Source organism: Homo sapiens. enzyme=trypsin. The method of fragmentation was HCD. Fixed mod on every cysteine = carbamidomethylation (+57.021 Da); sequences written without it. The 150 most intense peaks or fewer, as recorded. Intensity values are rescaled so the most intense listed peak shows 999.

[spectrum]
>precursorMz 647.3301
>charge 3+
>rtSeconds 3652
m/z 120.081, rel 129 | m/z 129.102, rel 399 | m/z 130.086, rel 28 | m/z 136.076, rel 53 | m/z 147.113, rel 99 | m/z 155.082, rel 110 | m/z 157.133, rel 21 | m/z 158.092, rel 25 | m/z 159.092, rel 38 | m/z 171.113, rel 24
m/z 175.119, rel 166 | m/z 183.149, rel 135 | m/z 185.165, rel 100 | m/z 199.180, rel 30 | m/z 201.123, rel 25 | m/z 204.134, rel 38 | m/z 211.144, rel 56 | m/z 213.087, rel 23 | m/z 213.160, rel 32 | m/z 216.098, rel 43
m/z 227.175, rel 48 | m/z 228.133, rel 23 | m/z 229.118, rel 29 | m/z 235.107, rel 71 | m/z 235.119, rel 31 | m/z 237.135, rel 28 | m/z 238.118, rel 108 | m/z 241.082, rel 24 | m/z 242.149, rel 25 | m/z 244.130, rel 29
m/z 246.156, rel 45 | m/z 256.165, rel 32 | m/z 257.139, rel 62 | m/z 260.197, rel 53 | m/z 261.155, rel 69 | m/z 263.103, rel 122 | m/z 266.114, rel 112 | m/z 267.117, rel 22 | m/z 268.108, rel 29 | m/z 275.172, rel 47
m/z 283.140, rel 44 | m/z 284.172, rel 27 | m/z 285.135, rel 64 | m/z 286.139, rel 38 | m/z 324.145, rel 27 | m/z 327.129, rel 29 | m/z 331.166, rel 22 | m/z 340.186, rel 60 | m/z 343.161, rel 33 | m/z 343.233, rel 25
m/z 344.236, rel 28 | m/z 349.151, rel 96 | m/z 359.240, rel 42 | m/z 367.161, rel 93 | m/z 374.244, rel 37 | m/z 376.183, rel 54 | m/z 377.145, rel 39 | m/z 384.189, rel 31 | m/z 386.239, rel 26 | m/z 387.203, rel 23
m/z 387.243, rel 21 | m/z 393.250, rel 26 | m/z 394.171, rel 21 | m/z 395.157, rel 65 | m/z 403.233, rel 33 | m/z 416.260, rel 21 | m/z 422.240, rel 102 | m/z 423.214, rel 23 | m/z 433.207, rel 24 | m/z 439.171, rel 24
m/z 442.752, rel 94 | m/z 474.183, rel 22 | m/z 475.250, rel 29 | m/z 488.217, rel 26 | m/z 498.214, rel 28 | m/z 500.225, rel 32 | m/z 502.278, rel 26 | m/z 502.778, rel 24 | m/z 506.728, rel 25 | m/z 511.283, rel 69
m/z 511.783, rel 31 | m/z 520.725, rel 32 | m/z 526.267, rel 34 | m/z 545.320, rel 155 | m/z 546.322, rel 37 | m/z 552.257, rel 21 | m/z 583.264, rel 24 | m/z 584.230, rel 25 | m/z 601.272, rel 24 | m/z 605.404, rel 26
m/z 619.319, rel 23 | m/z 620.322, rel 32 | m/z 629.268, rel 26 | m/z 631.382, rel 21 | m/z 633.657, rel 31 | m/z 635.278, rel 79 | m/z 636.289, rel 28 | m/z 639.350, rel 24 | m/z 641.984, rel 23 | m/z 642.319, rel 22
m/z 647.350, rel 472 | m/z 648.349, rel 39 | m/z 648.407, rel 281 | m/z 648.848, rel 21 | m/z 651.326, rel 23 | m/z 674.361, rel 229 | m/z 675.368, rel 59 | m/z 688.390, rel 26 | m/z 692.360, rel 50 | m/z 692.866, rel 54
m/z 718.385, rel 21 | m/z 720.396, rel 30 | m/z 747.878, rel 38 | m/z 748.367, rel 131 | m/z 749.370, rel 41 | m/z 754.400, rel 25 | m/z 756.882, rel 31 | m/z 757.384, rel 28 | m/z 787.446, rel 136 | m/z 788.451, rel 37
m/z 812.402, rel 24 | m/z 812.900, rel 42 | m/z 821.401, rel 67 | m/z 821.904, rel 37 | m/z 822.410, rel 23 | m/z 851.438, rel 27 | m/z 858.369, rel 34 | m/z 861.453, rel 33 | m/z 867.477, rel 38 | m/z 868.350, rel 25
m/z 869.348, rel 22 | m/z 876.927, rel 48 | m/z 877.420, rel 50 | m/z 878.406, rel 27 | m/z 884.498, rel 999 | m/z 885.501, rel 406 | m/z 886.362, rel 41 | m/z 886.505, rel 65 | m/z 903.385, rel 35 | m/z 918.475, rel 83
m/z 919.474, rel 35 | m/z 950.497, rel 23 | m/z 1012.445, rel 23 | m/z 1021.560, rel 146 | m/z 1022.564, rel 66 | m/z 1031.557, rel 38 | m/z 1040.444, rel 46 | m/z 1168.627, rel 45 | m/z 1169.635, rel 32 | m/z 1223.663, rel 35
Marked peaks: imm. F = 120.08, y1-NH3 = 158.09, imm. W = 159.09, b1 = 171.11, y1 = 175.12, internal-PL-CO = 183.15, internal-PL = 211.14, internal-SQ = 216.10, internal-HP = 235.12, y2 = 246.16, internal-FH-CO = 257.14, internal-FH = 285.14, internal-PLE = 340.19, y3 = 359.24, y7(2+) = 442.75, internal-QEES = 474.18, internal-SQFH = 500.23, y8-H2O(2+) = 502.28, y8-H2O(2+) 13C = 502.78, y8(2+) = 511.28, y8(2+) 13C = 511.78, internal-PLEW = 526.27, y4 = 545.32, y4 13C = 546.32, internal-PLEWL = 639.35, y5 = 674.36, y5 13C = 675.37, y11(2+) = 692.36, y11(2+) 13C = 692.87, y12-H2O(2+) = 747.88, y12-NH3(2+) = 748.37, y12(2+) = 756.88, y12(2+) 13C = 757.38, y6 = 787.45, y6 13C = 788.45, y13-H2O(2+) = 812.40, y13-H2O(2+) 13C = 812.90, y13(2+) = 821.40, y13(2+) 13C = 821.90, y13(2+) 13C2 = 822.41, y7-NH3 = 867.48, y14-NH3(2+) = 876.93, y7 = 884.50, y7 13C = 885.50, y7 13C2 = 886.51, y8 = 1021.56, y8 13C = 1022.56, y9 = 1168.63, y9 13C = 1169.64
Possible peptides:
1. [Acetyl]-KQEESQFHPLEWLAR (85%)
2. K[Acetyl]QEESQFHPLEWLAR (10%)
The peaks do not settle the modification site.
Modified residues: acetylation on the N-terminus | Elemental formula: C88H130N24O26 | Theoretical neutral mass: 1938.9588 Da | Mass error: +5.0 ppm | Backbone bonds with an ion: 13 of 14 | Protein: E3 ubiquitin-protein ligase RNF213 (RNF213, Q63HN8) | Species: Homo sapiens | Measured neutral mass: 1938.968 Da | Residues whose order the peaks leave open: S5-Q6